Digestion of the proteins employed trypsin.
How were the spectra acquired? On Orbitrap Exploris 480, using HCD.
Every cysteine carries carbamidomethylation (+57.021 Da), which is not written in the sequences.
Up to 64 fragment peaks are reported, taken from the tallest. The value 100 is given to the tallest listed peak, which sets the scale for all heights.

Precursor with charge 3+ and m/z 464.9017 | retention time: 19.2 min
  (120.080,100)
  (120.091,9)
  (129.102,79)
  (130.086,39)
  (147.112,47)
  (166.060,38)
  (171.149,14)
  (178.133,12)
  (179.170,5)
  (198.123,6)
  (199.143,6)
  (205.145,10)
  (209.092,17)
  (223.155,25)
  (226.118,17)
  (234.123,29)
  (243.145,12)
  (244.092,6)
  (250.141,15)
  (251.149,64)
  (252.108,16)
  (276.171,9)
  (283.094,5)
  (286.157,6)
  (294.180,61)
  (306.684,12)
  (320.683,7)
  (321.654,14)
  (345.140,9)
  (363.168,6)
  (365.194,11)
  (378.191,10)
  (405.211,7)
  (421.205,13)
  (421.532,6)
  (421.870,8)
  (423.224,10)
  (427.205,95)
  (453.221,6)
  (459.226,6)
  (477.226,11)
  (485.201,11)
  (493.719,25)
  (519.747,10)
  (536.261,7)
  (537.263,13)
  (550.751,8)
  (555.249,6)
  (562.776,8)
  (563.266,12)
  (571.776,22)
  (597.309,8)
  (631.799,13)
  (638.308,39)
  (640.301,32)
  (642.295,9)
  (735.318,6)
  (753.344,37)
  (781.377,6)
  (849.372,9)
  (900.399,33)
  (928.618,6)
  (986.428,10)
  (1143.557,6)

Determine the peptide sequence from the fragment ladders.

The precursor has m/z 464.9017 and charge 3+, which gives a neutral mass of 1391.683 Da.

The y series is read from the C-terminus and starts from water plus a proton (19.018):
y1 147.112: +128.094 = K
y2 294.180: +147.068 = F
y3 423.224: +129.044 = E
y4 537.263: +114.039 = N
y5 638.308: +101.045 = T
y6 753.344: +115.036 = D
y7 900.399: +147.055 = F
Last y -> MH+ (whole peptide): 492.29 = an unresolved gap

b series | from N-terminus | start H+ (1.007):
b2 251.149: +250.142 = a gap that fits H + L/I (order open)
b3 365.194: +114.045 = N

The complement of y 900.399 lies 128.10 from b 365.194: K

Result: [250.142]NKFDTNEFK, incomplete where a mass is shown.

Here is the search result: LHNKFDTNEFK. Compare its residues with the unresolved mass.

250.142: LH, 250.143 by calculation
The whole peptide comes to 1391.683 Da, against 1391.683 measured.

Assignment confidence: very strong
Fragment annotation:
* 120.08 = imm(F)
* 129.10 = y1-18
* 130.09 = y1-17
* 147.11 = y1
* 223.16 = a2
* 243.15 = int(NK)
* 244.09 = int(NE)
* 251.15 = b2
* 252.11 = int(HN)
* 276.17 = y2-18
* 294.18 = y2
* 320.68 = b5^2+
* 345.14 = int(TNE)
* 365.19 = b3
* 378.19 = b6^2+
* 405.21 = y3-18
* 423.22 = y3
* 427.21 = y10^3+
* 459.23 = prec-17^3+
* 477.23 = b8-17^2+
* 537.26 = y4
* 562.78 = y9-18^2+
* 563.27 = y9-17^2+
* 571.78 = y9^2+
* 631.80 = y10-17^2+
* 638.31 = y5
* 640.30 = y10^2+
* 735.32 = y6-18
* 753.34 = y6
* 900.40 = y7